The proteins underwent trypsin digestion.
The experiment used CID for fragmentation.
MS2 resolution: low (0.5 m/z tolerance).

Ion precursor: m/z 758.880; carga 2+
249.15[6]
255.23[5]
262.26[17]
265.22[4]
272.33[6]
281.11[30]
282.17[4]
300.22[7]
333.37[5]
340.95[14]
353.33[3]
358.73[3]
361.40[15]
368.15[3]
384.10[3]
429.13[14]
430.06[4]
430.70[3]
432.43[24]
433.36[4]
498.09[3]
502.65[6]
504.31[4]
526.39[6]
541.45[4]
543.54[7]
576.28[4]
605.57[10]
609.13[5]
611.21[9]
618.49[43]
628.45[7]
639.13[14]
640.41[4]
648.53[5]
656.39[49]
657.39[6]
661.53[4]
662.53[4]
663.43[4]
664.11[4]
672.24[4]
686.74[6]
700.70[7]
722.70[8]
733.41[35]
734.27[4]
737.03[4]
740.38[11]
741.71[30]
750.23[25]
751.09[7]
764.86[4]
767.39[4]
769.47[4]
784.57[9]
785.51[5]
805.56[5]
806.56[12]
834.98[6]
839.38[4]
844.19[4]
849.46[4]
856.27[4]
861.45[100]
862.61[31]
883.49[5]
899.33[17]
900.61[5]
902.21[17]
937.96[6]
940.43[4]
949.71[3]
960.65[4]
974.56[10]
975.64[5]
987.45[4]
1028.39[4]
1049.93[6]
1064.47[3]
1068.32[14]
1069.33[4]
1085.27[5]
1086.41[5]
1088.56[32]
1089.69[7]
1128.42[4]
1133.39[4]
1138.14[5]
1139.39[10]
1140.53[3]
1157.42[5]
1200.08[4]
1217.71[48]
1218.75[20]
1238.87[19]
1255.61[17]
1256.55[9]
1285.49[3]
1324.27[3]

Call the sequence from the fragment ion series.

Precursor m/z 758.880, charge 2+, neutral mass 1515.745 Da.

For the y series, read from the C-terminus and start from water plus a proton (19.018):
y2 262.26: +243.24 = a gap (could be D + K/Q, or E + N, or G + W, or R + S, in either order)
y3 361.40: +99.14 = V
y4 432.43: +71.03 = A
y5 618.49: +186.06 = W
y6 733.41: +114.92 = D
y7 861.45: +128.04 = K/Q
y8 974.56: +113.11 = L/I
y9 1088.56: +114.00 = N
y10 1217.71: +129.15 = E
How far from the last y ion to MH+? 299.04 = a gap (could be L/I + W, in either order)

b ladder, starting at 1.007 for a proton, read from the N-terminus:
b2 300.22: +299.21 = a gap (could be L/I + W, in either order)
b3 429.13: +128.91 = E
b5 656.39: +227.26 = a gap (could be A + R, or K/Q + V, or L/I + N, in either order)
b6 784.57: +128.18 = K/Q
b7 899.33: +114.76 = D
b(n) 1255.61: +356.28 = a gap, left open
From the last b ion up to MH+ less water: 243.13 = a gap (could be D + K/Q, or E + N, or G + W, or R + S, in either order)

Partial sequence: (299.21 Da)ENL(K/Q)DWAV(243.24 Da). Any L could be I.

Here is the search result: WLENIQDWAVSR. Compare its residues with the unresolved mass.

299.21: WL, 299.163 by calculation
243.24: SR, 243.133 by calculation
Peptide mass: 1515.747 Da (calculated).

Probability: 99%
Peak labels: 262.26 (y2), 272.33 (a2), 300.22 (b2), 361.40 (y3), 429.13 (b3), 430.06 (b3 isotope), 432.43 (y4), 433.36 (y4 isotope), 526.39 (b4-NH3), 618.49 (y5), 628.45 (a5), 656.39 (b5), 657.39 (b5 isotope), 733.41 (y6), 734.27 (y6 isotope), 750.23 (prec-H2O^2), 767.39 (b6-NH3), 784.57 (b6), 785.51 (b6 isotope), 861.45 (y7), 862.61 (y7 isotope), 899.33 (b7), 974.56 (y8), 975.64 (y8 isotope), 1088.56 (y9), 1089.69 (y9 isotope), 1217.71 (y10), 1218.75 (y10 isotope), 1255.61 (b10), 1256.55 (b10 isotope)